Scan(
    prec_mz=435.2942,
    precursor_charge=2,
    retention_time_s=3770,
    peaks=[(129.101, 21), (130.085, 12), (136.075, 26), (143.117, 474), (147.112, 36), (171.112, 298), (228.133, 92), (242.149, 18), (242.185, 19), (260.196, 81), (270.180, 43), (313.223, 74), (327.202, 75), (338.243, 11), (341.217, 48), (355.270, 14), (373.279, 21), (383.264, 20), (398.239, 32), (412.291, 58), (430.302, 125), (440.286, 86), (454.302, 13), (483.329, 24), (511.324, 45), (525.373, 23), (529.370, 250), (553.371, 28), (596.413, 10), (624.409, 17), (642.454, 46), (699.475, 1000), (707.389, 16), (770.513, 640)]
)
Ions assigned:
y1: 147.112
y2: 260.196
y3: 373.279
y4: 430.302
y5: 529.370
y6: 642.454
y7: 699.475
y8: 770.513
b2: 171.112
b3: 228.133
b4: 341.217
b5: 440.286
y1-H2O: 129.101
y1-NH3: 130.085
y2-H2O: 242.185
y3-H2O: 355.270
y4-H2O: 412.291
a2: 143.117
a4: 313.223
internal-AGI: 242.149
internal-GIV: 270.180
internal-GIVG: 327.202
internal-IVGI: 383.264
Leading candidate: VAGIVGILK
Confidence: secure, 99%
Other possibilities: none in contention
Modified residues: none
Chemical formula: C41H76N10O10
Theoretical neutral mass: 868.5746 Da
Precursor mass error: -0.9 ppm
Intensity explained: 94%
Cleavages seen: 8 of 8
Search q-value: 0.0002
Measured neutral mass: 868.574 Da
Residues whose order the peaks leave open: none

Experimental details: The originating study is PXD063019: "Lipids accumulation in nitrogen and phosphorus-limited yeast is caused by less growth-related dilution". Species listed for the study: Yarrowia lipolytica and Rhodotorula toruloides. The study tests whether lipid accumulation in nitrogen- or phosphorus-limited oleaginous yeasts comes from higher lipid biosynthetic flux or from less dilution by growth, using 13C-glucose tracing and quantitative proteomics in Rhodotorula toruloides and Yarrowia lipolytica. These runs are label-free, absolute-quantification proteomics of R. toruloides lysate spiked with the UPS2 standard and fractionated by reverse-phase HPLC. Experimental condition: strain: IFO0880; material: cells; method: label-free data-dependent acquisition, Orbitrap Fusion Lumos. The peptides come from proteins digested with trypsin. The peptide ions were fragmented by HCD.